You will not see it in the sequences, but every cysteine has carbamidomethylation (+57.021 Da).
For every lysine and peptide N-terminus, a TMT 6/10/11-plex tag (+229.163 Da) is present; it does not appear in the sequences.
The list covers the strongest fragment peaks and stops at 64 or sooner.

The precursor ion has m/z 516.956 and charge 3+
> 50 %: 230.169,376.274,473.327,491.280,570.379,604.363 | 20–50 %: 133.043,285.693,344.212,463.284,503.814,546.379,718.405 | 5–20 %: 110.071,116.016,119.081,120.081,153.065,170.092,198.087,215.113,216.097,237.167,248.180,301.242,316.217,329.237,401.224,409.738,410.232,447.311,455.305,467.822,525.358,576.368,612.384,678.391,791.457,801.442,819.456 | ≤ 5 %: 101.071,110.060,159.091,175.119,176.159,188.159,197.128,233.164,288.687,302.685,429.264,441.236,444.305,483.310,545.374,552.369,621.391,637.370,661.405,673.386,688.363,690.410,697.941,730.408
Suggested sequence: NFINTCPPK 0.99
Mods: only the fixed ones
Formula: C64[13C]8H115N15[15N]2O18S
Calculated monoisotopic mass: 1547.8536 Da
Bonds covered: 8 of 8
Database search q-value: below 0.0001
Source protein: 2'-5'-oligoadenylate synthase 3 (Oas3, Q8VI93)
Location: 640-648
Organism: Mus musculus
Observed mass: 1547.846 Da
Residues whose order the peaks leave open: none
Interpreted peaks: y1 = 376.274, y2 = 473.327, y2 2+ = 237.167, y3 = 570.379, y3 2+ = 285.693, y4 = 730.408, b1 = 344.212, b2 = 491.280, b3 = 604.363, b4 = 718.405, b5 = 819.456, y3-H2O = 552.369, b5-H2O = 801.442, a1 = 316.217, a2 = 463.284, a3 = 576.368, a4 = 690.410, a5 = 791.457, internal-NT-H2O = 198.087, internal-NT = 216.097, immonium F = 120.081, immonium C(cam) = 133.043, whole tag = 230.169

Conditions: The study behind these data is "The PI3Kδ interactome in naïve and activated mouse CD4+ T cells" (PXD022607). The sample derives from Mus musculus. Recorded for this sample: material: CD4+ T cell blasts; extract: streptavidin affinity purification; mixed: p110δ-AviTag vs control pull-down, unstimulated vs TCR-stimulated. For digestion, trypsin was used. The mass spectrometer used was Q Exactive Plus, with HCD as the fragmentation method.